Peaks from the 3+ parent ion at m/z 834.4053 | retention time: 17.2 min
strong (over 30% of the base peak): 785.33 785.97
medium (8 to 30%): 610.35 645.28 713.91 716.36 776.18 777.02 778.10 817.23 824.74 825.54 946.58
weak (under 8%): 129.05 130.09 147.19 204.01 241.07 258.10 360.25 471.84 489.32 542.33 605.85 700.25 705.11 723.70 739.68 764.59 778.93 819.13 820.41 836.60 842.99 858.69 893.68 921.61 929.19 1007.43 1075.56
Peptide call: KKSEHPESSLSSEEETAGVENVK, confident, 99%
PTMs: none | Backbone bonds with an ion: 10 of 22 | Source protein: Receptor-type tyrosine-protein phosphatase N2 (PTPRN2, Q92932) | Protein positions: 426-448 | Organism: Homo sapiens | Neutral mass: 2500.194 Da | Order taken from the database: K1-H5, P6-E7, S8-S11, S12-E13, G18-V19, N21-V22
Peak annotations:
y(1) 147.19
y(3) 360.25
y(4) 489.32
b(11)(2+) 605.85
b(5) 610.35
y(6) 645.28
b(13)(2+) 713.91
y(7) 716.36
b(22)(3+) 785.97
y(8) 817.23
y(16)-18(2+) or y(16)-17(2+) 824.74
b(7) 836.60
b(15)(2+) 842.99
b(16)(2+) 893.68
b(17)(2+) 929.19
y(9) or y(18)(2+) 946.58
y(10) 1075.56

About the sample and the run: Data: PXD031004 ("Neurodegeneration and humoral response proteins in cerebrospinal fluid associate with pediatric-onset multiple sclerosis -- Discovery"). organism=Homo sapiens. Experimental condition: material: cerebrospinal fluid; time: first demyelinating attack. Peptides were produced with trypsin as the protease. The spectra were recorded on Orbitrap Fusion. The fragment scans are low resolution (about ±0.5 m/z).